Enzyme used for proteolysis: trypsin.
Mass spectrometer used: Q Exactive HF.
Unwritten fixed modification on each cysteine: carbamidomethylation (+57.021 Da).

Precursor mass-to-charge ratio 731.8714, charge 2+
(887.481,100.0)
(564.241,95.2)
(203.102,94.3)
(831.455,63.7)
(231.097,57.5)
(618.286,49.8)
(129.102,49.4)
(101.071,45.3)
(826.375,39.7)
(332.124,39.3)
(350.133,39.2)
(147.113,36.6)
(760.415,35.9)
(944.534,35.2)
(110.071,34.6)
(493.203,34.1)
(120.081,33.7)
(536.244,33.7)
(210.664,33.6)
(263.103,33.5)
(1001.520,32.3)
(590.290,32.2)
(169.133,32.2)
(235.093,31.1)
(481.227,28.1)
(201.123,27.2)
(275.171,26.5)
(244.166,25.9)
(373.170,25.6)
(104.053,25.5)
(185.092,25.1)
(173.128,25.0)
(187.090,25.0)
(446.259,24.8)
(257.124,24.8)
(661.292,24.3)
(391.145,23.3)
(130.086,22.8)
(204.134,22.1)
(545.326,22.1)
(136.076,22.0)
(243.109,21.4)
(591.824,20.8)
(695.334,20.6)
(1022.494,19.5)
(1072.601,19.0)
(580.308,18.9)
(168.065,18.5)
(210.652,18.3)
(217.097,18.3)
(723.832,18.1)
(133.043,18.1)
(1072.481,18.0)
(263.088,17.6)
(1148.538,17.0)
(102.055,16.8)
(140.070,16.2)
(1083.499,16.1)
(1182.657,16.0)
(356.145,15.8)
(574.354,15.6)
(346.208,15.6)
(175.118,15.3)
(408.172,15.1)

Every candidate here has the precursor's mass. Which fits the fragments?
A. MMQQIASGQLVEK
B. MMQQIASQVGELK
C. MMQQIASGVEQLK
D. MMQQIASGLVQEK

Answer: B
Matched b and y fragment ions: 7 for A, 9 for B, 7 for C and 7 for D.

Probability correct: 99%
Peak identities:
ion	m/z
y1+	147.113
y4+	446.259
y5+	545.326
y7+	760.415
y8+	831.455
y9+	944.534
y10+	1072.601
b2+	263.088
b3+	391.145
y1-H2O+	129.102
y1-NH3+	130.086
y11-H2O+	1182.657
y11-H2O++	591.824
a2+	235.093
immonium Q	101.071
immonium E	102.055
immonium M	104.053